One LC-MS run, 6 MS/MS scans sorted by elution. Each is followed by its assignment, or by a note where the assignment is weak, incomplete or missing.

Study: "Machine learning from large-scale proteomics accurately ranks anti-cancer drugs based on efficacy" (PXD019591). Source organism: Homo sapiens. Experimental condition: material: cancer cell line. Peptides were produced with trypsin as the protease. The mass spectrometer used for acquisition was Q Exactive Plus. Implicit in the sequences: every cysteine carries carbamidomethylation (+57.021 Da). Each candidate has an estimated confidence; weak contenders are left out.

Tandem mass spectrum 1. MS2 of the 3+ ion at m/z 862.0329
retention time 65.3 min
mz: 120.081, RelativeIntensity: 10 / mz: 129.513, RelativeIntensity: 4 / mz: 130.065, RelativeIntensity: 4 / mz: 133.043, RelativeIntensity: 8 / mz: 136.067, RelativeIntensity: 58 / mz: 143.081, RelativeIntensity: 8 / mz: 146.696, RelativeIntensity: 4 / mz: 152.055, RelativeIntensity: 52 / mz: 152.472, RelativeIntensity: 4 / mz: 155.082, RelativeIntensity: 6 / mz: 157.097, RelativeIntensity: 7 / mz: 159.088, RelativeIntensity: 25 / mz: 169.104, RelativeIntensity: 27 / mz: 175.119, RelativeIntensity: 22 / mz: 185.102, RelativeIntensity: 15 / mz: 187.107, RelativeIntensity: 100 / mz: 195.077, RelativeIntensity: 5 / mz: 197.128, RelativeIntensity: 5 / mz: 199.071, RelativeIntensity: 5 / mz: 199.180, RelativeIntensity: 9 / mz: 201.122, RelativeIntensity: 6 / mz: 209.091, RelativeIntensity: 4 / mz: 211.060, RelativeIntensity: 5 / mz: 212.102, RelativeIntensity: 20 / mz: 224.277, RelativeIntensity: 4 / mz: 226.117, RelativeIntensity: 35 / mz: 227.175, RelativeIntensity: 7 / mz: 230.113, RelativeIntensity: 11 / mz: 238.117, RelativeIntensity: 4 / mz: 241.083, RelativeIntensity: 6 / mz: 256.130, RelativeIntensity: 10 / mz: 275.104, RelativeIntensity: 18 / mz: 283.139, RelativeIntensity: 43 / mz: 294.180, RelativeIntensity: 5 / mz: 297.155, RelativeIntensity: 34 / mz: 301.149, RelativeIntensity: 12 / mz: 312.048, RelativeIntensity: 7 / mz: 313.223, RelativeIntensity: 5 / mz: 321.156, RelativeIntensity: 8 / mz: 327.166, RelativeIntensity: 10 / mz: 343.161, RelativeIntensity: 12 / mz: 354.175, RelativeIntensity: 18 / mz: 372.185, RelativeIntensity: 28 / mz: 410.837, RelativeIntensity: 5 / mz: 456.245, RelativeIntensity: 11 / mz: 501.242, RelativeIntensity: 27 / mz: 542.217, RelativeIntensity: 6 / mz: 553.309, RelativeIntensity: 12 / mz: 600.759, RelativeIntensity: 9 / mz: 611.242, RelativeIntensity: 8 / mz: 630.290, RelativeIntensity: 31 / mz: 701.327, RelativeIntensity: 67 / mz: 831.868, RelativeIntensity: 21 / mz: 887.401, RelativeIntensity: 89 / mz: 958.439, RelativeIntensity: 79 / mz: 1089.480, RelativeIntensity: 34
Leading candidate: AASAAPQASS[+79.9663]PPDYTMAWAEYYR
Probability: 75%
Lower-ranked matches: AASAAPQAS[+79.9663]SPPDYTMAWAEYYR - 20%
Too few site-determining ions to place the modification firmly.
Taxon: Homo sapiens
Fragment ions for the first candidate: 143.081 is b2 | 175.119 is y1 | 212.102 is b3-H2O | 226.117 is int PQ | 230.113 is b3 | 283.139 is b4-H2O | 297.155 is int APQ | 301.149 is b4 | 321.156 is y2-NH3 | 327.166 is int SAAP | 354.175 is b5-H2O | 372.185 is b5 | 501.242 is y3 | 630.290 is y4 | 701.327 is y5 | 831.868 is y13^2 | 887.401 is y6 | 958.439 is y7 | 1089.480 is y8

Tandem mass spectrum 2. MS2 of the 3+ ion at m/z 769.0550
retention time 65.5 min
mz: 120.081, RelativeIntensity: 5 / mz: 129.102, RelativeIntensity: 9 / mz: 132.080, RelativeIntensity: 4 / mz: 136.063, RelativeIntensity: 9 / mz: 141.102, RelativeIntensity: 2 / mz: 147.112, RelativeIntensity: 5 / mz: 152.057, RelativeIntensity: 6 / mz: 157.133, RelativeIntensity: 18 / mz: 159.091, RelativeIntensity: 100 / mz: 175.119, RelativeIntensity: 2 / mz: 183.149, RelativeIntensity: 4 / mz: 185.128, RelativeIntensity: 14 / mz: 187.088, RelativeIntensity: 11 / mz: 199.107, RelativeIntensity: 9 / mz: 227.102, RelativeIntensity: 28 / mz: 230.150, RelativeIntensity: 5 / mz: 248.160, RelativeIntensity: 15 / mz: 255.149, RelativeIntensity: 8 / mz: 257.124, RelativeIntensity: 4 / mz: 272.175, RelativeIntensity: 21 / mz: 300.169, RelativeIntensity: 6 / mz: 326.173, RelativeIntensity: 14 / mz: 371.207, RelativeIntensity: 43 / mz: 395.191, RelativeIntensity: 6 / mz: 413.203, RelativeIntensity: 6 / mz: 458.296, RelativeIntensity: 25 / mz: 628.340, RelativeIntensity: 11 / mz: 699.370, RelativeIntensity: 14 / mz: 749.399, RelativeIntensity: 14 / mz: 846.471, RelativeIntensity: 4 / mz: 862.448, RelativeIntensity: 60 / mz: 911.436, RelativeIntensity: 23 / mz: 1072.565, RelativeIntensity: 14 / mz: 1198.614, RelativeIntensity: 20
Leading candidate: ALWIPEVSIGS[+79.9663]PEKMEPITK
Probability: 90%
Lower-ranked matches: ALWIPEVS[+79.9663]IGSPEKMEPITK - 10%
Too few site-determining ions to place the modification firmly.
Theoretical neutral mass: 2304.1477 Da
Share of listed intensity explained: 82%
Backbone bonds with an ion: 8 of 19
Taxon: Homo sapiens
Stretches of unproven order: A1-L2, P5-S11, P12-E13, K14-E16, P17-I18
Fragment ions for the first candidate: 129.102 is y1-H2O | 147.112 is y1 | 157.133 is a2 | 159.091 is immonium W | 185.128 is b2 | 199.107 is int PE-CO | 227.102 is int PE | 230.150 is y2-H2O | 248.160 is y2 | 272.175 is int LW-CO | 300.169 is int LW | 371.207 is b3 | 413.203 is int PEVS | 458.296 is y4 | 749.399 is y14-H3PO4^2 | 846.471 is y7 | 862.448 is y16-H3PO4^2 | 911.436 is y16^2 | 1072.565 is y9 | 1198.614 is y11-H3PO4

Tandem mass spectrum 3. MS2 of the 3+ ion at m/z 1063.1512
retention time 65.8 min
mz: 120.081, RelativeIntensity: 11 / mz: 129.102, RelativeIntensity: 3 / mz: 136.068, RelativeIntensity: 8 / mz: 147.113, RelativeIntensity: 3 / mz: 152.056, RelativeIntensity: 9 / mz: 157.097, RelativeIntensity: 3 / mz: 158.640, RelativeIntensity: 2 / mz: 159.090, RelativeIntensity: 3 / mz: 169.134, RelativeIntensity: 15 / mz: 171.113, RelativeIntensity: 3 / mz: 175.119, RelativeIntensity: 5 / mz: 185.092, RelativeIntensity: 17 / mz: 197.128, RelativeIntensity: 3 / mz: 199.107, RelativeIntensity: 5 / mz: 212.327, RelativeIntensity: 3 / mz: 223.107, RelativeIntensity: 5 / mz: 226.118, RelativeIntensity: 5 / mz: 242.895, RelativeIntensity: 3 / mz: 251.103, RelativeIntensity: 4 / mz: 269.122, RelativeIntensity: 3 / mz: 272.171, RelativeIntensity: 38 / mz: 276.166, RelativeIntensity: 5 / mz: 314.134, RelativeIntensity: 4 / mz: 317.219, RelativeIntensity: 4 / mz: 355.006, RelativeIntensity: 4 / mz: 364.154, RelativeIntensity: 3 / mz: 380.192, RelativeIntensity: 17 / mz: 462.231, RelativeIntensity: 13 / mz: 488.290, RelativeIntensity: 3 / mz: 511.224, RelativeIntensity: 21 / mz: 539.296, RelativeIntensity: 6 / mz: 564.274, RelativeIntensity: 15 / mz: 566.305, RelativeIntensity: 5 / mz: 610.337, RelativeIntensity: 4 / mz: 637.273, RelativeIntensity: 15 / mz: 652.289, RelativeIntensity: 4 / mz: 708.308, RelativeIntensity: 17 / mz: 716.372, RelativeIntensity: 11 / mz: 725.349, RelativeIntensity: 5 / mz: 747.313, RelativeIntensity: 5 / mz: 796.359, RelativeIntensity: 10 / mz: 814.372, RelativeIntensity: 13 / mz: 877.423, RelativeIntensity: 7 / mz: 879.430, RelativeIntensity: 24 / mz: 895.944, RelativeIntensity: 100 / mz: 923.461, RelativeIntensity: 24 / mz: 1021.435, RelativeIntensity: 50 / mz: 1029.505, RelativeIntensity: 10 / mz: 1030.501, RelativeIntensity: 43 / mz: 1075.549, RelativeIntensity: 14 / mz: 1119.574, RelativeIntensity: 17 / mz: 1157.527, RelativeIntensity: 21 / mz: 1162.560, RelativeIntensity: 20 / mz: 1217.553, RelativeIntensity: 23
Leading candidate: SYPSPGPQPPGPSWTATFDPVPTDAPTS[+79.9663]PR
Probability: 85%
Theoretical neutral mass: 3186.4336 Da
Share of listed intensity explained: 62%
Backbone bonds with an ion: 9 of 29
Taxon: Homo sapiens
Stretches of unproven order: S1-Y2, P3-Q8, P9-P12, S13-D19, P20-V21, P22-D24, P26-S28
Fragment ions: 120.081 is immonium F | 157.097 is int PS-CO | 159.090 is immonium W | 169.134 is int PV-CO | 171.113 is int PT-CO | 175.119 is y1 | 185.092 is int PS | 197.128 is int PV | 199.107 is int PT | 223.107 is a2 | 226.118 is int PQ | 251.103 is b2 | 272.171 is y2 | 314.134 is int PTD | 380.192 is int PGPQ | 462.231 is y9-H3PO4^2 | 511.224 is y9^2 | 539.296 is y5-H3PO4 | 564.274 is int PSPGPQ | 610.337 is y6-H3PO4 | 637.273 is y5 | 708.308 is y6 | 796.359 is b8-H2O | 814.372 is b8 | 923.461 is y9-H3PO4 | 1021.435 is y9 | 1030.501 is precursor-H3PO4^3 | 1119.574 is y11-H3PO4 | 1162.560 is b12 | 1217.553 is y11

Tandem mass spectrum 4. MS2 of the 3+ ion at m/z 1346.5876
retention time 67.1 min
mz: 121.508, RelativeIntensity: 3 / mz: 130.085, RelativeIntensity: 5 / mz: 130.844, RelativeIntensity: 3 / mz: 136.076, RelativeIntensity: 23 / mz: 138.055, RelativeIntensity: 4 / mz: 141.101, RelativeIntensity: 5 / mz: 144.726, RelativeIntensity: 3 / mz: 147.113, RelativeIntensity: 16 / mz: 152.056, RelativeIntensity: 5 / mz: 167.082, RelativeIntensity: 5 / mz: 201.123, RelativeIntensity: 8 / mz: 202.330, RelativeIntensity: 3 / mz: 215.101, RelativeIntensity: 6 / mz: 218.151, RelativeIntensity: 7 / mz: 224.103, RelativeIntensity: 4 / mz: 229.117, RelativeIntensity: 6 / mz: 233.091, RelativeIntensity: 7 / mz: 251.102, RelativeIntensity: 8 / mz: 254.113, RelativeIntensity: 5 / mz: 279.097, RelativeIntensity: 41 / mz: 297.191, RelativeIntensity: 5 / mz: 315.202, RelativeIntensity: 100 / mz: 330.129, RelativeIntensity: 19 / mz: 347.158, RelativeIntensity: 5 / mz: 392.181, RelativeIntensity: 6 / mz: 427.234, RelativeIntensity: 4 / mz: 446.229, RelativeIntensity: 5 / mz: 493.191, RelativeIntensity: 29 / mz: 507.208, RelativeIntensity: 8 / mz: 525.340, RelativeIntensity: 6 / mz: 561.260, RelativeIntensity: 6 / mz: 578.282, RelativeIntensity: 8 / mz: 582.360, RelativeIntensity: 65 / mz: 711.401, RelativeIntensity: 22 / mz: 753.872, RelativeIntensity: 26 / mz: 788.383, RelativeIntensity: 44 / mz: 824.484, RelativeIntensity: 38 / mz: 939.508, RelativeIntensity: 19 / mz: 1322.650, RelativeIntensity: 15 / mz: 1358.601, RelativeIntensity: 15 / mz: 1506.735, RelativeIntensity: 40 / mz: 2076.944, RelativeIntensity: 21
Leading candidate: YDVDLSLTTQDTEHDMVISTS[+79.9663]PSGGS[+79.9663]EADIEGPLPAK as its M+2 isotope
Probability: 30%
Lower-ranked matches: YDVDLSLTTQDTEHDMVISTS[+79.9663]PS[+79.9663]GGSEADIEGPLPAK as its M+2 isotope - 15%; YDVDLSLTTQDTEHDMVIS[+79.9663]TSPSGGS[+79.9663]EADIEGPLPAK as its M+2 isotope - 15%; YDVDLS[+79.9663]LTTQDTEHDMVISTSPSGGS[+79.9663]EADIEGPLPAK as its M+2 isotope - 10%
Too few site-determining ions to place the modification firmly.
Fragment ions for the first candidate: 130.085 is y1-NH3 | 136.076 is immonium Y | 147.113 is y1 | 201.123 is y2-NH3 | 215.101 is int DV | 218.151 is y2 | 229.117 is int DL | 251.102 is a2 | 279.097 is b2 | 297.191 is y3-H2O | 315.202 is y3 | 330.129 is int DVD | 493.191 is b4 | 525.340 is y5 | 582.360 is y6 | 711.401 is y7 | 753.872 is y16-H3PO4^2 | 788.383 is b7-H2O | 824.484 is y8 | 939.508 is y9 | 1322.650 is y14-H3PO4 | 1506.735 is y16-H3PO4 | 2076.944 is b18

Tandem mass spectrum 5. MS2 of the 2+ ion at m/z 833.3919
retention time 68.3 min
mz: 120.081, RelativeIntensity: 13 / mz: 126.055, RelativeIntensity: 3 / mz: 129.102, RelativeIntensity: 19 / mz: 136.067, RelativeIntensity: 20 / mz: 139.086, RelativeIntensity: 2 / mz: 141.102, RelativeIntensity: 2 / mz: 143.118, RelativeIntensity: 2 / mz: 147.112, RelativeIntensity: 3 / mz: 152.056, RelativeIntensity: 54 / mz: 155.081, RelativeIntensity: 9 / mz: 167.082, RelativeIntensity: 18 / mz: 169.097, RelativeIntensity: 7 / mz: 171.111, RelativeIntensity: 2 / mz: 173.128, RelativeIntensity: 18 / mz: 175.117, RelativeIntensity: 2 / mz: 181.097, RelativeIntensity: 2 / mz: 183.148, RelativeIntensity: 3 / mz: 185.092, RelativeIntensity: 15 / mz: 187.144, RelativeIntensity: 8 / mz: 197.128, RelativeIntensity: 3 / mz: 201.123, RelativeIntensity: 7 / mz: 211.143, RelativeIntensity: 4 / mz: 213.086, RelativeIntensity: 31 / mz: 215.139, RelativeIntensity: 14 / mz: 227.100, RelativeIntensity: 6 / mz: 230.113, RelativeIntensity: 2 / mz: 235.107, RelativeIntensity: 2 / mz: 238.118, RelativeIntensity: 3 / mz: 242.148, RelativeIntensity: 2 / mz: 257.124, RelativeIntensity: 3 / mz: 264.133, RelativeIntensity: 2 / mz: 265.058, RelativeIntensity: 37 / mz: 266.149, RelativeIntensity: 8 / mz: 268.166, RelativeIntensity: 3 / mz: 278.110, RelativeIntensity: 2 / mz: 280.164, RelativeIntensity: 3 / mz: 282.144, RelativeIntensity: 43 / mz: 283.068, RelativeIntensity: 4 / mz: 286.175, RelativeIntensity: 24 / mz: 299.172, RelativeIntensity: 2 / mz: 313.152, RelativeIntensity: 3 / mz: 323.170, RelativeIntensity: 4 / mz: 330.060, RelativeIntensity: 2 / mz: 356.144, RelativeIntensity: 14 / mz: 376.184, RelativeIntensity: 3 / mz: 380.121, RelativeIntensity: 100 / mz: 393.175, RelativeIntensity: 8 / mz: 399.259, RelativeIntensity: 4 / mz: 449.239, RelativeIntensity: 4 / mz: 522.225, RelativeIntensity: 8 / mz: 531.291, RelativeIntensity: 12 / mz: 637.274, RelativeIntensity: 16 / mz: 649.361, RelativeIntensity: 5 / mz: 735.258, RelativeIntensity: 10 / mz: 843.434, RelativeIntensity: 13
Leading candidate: TLALYAGQLPEEPS[+79.9663]P
Probability: 90%
Theoretical neutral mass: 1664.7699 Da
Share of listed intensity explained: 49%
Backbone bonds with an ion: 6 of 14
Taxon: Homo sapiens
Stretches of unproven order: T1-L2, Y5-L9, P10-E12, S14-P15
Fragment ions: 183.148 is int LP-CO | 185.092 is y2-H3PO4 | 187.144 is a2 | 197.128 is b2-H2O | 211.143 is int LP | 215.139 is b2 | 227.100 is int PE | 235.107 is int YA | 242.148 is int QL | 257.124 is int AGQ | 265.058 is y2-H2O | 268.166 is b3-H2O | 282.144 is y3-H3PO4 | 283.068 is y2 | 286.175 is b3 | 299.172 is int GQL | 356.144 is int PEE | 380.121 is y3 | 399.259 is b4 | 735.258 is y6

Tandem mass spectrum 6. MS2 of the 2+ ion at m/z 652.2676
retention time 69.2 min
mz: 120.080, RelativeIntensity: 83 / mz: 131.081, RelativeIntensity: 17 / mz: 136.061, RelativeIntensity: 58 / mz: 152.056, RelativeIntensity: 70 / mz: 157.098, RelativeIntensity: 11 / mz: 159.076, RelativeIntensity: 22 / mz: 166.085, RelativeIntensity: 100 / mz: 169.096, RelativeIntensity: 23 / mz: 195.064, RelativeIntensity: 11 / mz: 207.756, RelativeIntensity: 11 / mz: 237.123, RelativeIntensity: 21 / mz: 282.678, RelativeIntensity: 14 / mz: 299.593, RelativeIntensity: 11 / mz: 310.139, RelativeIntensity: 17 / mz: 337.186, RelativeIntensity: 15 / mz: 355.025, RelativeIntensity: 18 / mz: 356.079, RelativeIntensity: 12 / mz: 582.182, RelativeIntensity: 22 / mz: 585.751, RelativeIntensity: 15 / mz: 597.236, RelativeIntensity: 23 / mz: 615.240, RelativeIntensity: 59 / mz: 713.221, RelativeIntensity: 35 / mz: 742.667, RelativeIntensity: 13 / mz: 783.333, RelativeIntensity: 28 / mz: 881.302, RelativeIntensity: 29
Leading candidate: SST[+79.9663]PEMPAVSAF
Probability: 45%
Lower-ranked matches: S[+79.9663]STPEMPAVSAF - 35%; SS[+79.9663]TPEMPAVSAF - 20%
Too few site-determining ions to place the modification firmly.
Taxon: Homo sapiens
Fragment ions for the first candidate: 120.080 is immonium F | 131.081 is int SA-CO | 159.076 is int SA | 166.085 is y1 | 169.096 is int PA | 237.123 is y2 | 356.079 is b3 | 582.182 is b5 | 615.240 is b6-H3PO4 | 713.221 is b6 | 783.333 is b8-H3PO4 | 881.302 is b8